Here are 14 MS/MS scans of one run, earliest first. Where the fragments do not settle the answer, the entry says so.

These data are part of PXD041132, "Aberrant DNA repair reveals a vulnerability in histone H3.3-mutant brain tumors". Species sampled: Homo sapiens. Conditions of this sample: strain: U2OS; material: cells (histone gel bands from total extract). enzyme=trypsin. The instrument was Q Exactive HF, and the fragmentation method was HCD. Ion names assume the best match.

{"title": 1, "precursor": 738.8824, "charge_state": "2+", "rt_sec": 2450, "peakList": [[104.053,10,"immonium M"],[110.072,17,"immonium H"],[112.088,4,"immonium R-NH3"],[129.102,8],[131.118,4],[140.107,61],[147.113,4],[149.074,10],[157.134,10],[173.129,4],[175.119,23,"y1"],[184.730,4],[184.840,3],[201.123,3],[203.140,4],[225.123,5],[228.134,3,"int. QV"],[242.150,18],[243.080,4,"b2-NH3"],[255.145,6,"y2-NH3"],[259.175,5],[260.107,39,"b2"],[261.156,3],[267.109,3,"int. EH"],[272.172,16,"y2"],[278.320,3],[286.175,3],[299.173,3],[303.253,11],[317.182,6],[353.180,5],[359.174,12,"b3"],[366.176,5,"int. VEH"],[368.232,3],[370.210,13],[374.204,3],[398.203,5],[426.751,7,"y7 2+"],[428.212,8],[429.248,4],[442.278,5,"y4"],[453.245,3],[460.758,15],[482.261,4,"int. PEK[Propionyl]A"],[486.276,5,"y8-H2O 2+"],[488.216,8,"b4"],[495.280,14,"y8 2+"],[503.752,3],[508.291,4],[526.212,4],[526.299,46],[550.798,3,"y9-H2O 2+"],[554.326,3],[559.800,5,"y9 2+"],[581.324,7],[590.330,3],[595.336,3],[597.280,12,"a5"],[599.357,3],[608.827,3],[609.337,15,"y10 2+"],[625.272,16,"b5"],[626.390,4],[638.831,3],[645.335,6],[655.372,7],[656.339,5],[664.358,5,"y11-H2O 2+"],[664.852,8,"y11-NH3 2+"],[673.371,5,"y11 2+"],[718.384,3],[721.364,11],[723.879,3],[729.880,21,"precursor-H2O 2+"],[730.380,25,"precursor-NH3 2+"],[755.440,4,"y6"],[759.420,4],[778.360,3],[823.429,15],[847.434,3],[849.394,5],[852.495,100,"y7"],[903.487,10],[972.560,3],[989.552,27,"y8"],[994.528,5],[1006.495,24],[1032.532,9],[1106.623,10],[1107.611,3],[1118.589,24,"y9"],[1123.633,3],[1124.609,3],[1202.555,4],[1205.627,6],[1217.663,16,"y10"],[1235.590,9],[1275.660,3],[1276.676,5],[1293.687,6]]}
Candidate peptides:
1. MQVEHPEK[Propionyl]AVPR: 0.90

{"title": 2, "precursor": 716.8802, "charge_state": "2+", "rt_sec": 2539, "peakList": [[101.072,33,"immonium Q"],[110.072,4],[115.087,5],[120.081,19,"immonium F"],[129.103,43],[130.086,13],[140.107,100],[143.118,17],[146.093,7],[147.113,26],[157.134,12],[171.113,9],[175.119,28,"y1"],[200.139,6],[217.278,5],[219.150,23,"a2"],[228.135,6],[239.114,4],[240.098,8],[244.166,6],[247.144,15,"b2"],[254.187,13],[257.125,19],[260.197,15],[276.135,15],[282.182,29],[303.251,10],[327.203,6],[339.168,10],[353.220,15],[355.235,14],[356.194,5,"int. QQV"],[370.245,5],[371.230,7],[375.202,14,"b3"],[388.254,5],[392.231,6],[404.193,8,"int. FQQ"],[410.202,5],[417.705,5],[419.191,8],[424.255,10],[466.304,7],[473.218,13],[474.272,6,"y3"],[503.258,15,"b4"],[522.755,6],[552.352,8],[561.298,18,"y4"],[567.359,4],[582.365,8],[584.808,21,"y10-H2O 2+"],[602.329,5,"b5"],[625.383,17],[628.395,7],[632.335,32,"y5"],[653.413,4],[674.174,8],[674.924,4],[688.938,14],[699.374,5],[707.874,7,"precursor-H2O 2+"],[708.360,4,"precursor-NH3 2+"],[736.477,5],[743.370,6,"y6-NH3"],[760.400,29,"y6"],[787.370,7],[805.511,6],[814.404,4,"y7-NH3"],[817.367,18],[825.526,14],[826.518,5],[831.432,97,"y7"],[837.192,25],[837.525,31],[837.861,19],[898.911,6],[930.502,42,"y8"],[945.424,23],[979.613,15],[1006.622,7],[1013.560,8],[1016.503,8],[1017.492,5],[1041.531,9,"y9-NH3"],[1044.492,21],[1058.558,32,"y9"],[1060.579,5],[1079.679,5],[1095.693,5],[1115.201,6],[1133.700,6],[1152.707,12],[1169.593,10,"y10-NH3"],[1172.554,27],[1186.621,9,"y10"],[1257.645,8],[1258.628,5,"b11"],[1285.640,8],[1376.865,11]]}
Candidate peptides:
1. VFQQVAQASK[Propionyl]DR: 0.90

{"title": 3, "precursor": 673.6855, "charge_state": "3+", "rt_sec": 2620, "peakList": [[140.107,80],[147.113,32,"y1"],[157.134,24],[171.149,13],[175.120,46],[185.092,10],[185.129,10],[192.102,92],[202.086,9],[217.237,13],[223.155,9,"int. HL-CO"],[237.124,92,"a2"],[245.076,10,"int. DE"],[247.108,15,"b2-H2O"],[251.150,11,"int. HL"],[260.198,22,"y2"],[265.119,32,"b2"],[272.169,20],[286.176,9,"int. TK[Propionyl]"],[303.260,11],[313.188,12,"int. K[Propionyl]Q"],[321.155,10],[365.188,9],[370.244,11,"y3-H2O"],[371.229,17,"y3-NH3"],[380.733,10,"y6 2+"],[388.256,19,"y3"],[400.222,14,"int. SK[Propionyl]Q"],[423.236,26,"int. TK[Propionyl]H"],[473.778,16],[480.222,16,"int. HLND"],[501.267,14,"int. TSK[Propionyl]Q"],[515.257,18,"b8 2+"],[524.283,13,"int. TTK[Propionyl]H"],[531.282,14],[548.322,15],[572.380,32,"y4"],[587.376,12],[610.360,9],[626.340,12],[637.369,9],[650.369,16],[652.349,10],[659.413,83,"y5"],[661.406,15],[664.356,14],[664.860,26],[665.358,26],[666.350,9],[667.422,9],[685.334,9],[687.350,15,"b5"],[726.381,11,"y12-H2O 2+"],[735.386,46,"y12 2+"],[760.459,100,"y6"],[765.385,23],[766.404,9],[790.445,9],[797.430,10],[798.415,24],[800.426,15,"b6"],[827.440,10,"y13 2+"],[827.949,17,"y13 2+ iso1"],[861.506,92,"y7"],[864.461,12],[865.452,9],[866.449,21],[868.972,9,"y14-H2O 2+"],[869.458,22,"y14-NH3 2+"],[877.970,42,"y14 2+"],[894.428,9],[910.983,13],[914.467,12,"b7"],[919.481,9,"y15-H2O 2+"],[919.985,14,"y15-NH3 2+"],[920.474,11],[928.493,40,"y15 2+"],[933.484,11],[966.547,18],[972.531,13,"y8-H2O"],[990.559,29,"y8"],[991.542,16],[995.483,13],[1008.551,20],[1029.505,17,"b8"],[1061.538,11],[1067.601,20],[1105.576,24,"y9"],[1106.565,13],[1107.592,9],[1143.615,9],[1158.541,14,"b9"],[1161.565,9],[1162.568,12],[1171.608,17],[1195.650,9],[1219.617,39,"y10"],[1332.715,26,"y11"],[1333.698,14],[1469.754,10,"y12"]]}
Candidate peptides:
1. YTTK[Propionyl]HLNDETTSK[Propionyl]QIK: 0.90

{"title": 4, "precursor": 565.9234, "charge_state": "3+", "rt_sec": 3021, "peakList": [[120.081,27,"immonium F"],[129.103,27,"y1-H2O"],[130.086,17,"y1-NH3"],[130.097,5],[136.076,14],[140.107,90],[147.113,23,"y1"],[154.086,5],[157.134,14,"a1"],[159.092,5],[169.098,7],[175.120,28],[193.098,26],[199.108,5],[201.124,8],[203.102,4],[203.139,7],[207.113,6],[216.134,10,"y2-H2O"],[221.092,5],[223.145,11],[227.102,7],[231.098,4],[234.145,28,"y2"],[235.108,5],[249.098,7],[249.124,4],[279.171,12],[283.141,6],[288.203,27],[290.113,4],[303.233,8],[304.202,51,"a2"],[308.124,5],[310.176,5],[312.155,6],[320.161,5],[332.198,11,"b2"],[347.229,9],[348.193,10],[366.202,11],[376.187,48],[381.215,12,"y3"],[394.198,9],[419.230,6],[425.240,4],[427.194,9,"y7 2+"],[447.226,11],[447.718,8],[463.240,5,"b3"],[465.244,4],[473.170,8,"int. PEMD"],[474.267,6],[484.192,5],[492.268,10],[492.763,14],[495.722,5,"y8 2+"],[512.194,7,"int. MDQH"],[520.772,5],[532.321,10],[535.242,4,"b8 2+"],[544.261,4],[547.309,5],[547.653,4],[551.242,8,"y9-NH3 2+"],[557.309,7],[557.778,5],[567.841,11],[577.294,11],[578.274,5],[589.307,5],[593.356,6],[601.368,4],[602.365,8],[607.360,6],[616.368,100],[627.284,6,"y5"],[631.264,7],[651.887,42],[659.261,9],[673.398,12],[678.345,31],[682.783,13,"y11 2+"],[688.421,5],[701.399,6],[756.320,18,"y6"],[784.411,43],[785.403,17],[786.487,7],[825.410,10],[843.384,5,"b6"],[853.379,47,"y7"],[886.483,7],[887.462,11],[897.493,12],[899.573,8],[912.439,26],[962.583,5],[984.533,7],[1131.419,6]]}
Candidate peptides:
1. K[Propionyl]FMDQHPEMDFSK: 0.85

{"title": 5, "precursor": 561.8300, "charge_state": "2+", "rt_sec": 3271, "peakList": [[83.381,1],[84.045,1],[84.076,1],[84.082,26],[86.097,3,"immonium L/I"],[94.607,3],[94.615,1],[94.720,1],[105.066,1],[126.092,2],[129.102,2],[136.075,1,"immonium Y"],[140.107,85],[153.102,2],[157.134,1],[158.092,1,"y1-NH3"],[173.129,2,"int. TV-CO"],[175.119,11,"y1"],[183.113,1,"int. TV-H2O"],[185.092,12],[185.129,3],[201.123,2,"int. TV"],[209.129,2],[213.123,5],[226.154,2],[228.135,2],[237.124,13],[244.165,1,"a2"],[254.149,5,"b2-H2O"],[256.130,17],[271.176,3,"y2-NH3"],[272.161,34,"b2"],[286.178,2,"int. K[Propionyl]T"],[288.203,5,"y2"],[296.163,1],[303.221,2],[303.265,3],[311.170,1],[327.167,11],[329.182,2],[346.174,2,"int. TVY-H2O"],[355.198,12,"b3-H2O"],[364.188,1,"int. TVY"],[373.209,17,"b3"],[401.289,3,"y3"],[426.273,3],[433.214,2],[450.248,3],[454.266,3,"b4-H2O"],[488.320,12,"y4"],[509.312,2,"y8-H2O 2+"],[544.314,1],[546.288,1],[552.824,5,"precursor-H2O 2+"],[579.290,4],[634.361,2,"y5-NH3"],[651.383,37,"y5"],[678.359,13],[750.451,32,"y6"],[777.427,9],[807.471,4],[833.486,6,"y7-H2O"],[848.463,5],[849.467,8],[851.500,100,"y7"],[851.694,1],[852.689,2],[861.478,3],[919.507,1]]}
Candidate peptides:
1. SK[Propionyl]TVYSILR: 0.90

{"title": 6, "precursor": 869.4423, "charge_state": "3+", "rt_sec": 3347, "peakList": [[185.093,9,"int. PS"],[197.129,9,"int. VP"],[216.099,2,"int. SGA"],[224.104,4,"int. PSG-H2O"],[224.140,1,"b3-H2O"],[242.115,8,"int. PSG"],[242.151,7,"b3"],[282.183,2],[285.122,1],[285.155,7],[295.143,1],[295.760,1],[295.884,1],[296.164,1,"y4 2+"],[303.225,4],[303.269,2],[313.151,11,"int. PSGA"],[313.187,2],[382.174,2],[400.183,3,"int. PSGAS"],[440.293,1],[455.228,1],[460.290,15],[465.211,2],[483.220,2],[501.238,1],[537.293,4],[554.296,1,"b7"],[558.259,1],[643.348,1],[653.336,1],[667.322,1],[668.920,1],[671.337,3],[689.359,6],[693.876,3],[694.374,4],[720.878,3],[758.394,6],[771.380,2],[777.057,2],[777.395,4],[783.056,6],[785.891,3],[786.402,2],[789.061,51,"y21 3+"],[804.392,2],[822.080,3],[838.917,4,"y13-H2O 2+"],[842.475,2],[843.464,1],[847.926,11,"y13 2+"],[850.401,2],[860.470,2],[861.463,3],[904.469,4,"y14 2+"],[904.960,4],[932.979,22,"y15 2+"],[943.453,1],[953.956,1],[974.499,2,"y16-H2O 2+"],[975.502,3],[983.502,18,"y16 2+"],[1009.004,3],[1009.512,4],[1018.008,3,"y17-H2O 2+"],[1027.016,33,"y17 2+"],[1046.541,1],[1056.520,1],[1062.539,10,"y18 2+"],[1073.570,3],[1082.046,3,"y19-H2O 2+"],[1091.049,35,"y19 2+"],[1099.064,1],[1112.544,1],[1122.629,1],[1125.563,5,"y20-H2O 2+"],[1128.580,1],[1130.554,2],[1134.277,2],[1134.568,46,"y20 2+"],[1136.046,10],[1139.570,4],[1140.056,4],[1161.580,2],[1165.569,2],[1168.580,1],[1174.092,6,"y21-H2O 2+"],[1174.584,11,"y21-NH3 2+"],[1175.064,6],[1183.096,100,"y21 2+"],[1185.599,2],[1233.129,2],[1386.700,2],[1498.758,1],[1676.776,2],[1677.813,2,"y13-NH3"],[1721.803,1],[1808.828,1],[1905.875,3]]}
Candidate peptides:
1. AAVPSGASTGIYEALELRDNDK[Lactyl]TR: 0.30

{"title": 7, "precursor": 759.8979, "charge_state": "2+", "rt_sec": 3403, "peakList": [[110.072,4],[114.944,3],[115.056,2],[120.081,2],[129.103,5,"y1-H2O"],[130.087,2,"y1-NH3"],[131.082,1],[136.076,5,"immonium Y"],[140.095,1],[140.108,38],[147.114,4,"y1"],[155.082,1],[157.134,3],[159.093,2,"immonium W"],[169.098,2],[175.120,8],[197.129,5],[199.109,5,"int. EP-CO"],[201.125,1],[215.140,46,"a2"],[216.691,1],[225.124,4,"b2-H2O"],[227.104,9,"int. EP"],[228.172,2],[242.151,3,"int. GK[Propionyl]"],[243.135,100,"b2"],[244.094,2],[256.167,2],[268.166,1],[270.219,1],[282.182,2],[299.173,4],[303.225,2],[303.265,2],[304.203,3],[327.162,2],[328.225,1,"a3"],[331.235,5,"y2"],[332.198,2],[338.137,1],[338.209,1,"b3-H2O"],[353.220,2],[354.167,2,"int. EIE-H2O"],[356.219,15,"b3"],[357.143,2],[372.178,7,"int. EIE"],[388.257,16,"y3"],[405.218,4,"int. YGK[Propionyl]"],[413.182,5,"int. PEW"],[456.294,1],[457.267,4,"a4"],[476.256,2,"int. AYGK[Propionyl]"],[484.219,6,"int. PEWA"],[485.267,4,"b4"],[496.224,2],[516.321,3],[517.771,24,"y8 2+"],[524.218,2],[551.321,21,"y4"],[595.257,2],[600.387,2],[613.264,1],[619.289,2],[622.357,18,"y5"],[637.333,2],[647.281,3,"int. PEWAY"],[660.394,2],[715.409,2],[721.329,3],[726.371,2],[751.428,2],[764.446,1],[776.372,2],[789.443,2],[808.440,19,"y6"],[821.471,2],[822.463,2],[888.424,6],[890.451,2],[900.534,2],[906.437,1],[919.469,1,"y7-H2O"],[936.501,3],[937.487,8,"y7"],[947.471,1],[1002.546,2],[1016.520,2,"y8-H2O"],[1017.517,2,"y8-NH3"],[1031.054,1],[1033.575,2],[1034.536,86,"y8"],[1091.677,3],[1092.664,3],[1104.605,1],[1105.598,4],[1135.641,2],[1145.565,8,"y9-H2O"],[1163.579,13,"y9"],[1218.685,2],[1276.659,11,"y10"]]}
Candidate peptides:
1. LEIEPEWAYGK[Propionyl]K: 0.90

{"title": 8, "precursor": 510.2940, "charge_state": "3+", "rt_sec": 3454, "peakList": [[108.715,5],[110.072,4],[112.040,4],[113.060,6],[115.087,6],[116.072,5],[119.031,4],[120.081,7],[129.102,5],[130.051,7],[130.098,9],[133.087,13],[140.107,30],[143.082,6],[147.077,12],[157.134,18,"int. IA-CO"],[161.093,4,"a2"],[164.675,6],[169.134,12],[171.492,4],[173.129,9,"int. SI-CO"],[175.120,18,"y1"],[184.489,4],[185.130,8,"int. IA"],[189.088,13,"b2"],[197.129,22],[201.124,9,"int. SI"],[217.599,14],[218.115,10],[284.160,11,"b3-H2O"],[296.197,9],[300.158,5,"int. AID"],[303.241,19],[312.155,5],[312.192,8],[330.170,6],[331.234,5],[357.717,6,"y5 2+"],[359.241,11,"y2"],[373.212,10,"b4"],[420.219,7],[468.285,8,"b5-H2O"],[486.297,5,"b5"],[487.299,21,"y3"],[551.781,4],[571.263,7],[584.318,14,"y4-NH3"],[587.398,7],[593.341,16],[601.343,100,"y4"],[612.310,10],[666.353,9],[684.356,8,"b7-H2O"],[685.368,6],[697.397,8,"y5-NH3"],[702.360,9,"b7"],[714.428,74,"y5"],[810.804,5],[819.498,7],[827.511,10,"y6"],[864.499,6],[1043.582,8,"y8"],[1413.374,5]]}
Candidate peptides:
1. TSIAIDTIINQK[Propionyl]R: 0.90

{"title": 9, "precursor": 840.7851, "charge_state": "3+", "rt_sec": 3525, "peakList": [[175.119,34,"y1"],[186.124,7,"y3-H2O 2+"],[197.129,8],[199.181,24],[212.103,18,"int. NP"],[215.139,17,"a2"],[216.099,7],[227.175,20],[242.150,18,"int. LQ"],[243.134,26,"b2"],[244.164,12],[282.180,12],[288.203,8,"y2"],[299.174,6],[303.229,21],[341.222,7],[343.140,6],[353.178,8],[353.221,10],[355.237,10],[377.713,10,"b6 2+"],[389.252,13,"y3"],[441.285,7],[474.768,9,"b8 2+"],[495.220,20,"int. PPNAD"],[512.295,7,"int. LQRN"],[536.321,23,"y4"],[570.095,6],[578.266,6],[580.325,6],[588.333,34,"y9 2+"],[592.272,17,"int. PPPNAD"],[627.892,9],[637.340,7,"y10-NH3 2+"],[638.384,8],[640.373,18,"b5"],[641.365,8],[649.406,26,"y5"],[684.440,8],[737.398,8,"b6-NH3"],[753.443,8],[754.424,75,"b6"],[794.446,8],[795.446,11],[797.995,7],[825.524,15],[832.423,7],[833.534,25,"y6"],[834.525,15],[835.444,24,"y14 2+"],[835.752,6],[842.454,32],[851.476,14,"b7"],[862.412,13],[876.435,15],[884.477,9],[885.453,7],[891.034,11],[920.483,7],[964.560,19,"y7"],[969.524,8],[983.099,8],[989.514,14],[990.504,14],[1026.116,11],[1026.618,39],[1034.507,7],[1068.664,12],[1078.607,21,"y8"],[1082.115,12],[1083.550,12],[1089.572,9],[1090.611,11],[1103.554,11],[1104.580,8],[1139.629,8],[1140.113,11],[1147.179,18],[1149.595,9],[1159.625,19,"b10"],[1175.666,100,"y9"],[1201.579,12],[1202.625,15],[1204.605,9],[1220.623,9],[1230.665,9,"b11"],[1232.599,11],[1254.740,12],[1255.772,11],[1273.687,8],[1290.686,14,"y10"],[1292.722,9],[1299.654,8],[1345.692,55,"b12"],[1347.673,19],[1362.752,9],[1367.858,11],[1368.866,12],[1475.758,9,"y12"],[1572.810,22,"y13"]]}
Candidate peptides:
1. IELQRNPPPNADPNMK[Propionyl]LFTIR: 0.90

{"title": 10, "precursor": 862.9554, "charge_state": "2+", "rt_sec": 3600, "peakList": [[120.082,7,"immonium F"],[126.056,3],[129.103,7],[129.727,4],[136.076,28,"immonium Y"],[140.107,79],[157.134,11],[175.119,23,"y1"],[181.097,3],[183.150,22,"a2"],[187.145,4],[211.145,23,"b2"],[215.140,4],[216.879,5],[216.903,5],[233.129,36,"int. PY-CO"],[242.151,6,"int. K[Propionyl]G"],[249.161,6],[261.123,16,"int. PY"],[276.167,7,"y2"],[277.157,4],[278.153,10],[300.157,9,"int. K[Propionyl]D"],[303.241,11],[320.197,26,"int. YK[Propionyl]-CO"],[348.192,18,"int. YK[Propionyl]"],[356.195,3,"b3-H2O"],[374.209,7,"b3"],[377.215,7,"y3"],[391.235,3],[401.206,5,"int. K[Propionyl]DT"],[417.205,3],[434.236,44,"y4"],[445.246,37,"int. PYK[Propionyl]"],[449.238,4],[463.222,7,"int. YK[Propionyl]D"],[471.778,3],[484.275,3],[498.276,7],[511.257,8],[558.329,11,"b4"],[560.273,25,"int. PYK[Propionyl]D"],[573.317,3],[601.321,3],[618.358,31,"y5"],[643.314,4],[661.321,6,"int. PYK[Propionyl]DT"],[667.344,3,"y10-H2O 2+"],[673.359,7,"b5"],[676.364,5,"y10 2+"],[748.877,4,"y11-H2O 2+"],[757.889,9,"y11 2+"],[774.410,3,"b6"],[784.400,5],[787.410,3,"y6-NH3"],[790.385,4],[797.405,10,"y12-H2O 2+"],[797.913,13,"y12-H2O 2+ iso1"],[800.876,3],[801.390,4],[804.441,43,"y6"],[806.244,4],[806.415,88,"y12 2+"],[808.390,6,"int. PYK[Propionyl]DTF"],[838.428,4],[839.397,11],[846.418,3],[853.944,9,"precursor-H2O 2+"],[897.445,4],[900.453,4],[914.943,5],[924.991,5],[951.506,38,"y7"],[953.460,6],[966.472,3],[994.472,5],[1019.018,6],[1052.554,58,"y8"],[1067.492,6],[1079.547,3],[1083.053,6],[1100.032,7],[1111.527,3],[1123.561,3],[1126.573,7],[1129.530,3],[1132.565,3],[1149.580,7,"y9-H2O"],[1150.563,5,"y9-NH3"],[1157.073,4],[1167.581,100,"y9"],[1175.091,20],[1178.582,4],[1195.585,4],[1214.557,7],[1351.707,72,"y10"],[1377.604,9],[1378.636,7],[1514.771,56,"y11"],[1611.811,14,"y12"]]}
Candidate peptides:
1. IPYK[Propionyl]DTFWK[Propionyl]GTTR: 0.90

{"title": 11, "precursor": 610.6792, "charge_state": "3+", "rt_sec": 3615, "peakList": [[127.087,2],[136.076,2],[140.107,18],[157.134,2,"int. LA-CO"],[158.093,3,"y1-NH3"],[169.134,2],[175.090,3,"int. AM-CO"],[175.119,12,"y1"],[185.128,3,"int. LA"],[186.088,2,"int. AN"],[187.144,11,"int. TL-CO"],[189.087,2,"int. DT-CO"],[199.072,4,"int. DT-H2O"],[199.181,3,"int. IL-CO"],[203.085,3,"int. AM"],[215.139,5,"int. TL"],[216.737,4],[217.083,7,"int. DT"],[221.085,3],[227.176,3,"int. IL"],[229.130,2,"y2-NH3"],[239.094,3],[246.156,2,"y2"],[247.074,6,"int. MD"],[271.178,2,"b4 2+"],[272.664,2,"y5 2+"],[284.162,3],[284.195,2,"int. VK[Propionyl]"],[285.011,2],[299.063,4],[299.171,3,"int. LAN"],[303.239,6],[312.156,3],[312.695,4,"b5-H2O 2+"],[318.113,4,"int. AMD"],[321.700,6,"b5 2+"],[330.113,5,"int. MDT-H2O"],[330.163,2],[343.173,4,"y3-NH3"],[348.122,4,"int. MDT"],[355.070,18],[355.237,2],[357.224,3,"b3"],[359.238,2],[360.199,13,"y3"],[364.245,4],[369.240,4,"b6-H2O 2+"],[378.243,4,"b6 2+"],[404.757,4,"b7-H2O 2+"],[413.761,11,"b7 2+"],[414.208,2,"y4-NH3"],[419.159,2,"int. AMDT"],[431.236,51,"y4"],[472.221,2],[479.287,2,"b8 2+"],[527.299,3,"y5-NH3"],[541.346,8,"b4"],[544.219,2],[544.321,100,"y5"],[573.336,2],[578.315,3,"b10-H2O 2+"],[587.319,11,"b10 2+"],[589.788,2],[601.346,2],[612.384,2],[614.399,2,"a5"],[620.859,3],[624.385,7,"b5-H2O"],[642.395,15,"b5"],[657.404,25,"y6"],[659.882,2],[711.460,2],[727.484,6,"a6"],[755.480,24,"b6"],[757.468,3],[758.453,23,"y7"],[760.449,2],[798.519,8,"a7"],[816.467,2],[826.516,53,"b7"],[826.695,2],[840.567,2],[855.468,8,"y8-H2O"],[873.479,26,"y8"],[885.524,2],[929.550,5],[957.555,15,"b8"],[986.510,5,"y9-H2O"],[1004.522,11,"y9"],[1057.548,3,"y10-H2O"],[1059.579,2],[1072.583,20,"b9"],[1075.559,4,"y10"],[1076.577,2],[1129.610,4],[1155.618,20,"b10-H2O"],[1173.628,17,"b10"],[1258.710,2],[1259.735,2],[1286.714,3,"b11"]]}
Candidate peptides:
1. TRVK[Propionyl]TLAMDTILANAR: 0.90

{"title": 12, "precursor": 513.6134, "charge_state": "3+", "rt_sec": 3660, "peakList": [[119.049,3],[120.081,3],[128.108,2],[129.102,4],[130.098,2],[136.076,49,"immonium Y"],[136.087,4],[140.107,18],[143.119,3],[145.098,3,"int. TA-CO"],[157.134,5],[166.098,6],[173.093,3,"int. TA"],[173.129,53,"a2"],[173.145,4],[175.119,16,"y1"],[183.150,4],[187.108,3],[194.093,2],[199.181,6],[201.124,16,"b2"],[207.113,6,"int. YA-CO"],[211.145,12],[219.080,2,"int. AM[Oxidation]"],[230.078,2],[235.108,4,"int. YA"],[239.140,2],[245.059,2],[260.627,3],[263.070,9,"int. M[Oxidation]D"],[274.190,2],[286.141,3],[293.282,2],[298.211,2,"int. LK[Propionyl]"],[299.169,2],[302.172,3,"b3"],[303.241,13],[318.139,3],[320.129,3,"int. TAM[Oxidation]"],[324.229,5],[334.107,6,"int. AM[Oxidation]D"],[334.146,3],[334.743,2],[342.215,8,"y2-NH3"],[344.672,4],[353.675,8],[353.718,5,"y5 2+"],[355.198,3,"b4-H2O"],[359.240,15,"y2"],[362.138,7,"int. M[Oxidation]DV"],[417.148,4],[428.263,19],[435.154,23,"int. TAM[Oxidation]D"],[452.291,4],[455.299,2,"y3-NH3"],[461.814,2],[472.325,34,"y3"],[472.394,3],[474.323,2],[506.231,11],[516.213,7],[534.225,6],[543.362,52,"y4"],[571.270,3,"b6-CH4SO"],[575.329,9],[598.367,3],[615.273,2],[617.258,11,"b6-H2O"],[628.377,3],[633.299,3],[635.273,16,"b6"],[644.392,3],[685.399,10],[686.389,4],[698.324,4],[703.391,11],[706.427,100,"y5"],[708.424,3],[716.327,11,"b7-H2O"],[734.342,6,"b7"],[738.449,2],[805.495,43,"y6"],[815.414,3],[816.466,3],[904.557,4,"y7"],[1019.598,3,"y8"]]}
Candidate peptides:
1. TVTAM[Oxidation]DVVYALK[Propionyl]R: 0.90

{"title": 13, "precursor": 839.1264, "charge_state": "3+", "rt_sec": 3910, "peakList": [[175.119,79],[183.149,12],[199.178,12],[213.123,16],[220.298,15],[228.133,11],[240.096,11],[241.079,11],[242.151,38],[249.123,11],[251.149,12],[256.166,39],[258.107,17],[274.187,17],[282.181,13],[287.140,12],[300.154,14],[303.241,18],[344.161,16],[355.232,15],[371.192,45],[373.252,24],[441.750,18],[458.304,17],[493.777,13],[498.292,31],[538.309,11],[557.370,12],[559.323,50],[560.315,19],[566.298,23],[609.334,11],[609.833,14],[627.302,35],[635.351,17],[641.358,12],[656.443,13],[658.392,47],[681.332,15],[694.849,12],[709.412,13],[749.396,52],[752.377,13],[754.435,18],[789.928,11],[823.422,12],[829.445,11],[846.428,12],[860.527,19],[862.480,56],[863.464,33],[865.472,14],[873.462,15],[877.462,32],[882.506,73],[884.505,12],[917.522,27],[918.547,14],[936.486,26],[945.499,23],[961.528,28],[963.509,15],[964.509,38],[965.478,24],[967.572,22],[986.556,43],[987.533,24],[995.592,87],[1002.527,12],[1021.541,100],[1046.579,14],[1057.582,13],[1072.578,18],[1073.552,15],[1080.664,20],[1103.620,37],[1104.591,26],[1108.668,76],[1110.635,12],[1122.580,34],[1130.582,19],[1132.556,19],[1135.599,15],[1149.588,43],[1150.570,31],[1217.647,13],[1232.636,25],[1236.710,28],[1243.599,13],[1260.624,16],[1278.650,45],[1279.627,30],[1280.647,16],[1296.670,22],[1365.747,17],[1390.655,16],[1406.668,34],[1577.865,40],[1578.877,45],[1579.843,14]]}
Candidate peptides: none found

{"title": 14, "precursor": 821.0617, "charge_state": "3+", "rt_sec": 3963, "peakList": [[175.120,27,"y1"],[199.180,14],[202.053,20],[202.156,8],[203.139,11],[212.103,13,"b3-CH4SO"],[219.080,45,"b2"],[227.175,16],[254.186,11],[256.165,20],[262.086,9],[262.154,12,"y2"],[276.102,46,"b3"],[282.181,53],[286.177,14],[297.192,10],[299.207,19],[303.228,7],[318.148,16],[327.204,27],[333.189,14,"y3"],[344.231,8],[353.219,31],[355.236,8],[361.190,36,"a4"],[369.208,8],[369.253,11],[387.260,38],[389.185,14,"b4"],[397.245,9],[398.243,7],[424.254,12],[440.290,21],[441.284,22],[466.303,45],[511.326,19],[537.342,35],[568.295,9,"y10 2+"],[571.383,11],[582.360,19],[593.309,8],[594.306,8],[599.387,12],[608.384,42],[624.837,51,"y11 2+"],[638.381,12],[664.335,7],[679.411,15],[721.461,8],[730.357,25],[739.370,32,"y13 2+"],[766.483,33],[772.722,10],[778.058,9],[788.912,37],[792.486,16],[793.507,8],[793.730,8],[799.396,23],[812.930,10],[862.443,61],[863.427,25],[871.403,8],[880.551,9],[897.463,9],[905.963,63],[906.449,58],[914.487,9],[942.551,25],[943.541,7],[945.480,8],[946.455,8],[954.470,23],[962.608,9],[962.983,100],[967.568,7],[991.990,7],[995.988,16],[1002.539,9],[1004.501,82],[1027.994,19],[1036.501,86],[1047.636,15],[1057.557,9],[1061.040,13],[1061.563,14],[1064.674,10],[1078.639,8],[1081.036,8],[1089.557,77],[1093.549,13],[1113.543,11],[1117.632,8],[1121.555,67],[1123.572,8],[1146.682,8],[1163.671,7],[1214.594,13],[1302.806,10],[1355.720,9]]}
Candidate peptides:
1. AM[Oxidation]GIMN[Deamidated]SFLNDIFERIAGEASR at M+2: 0.75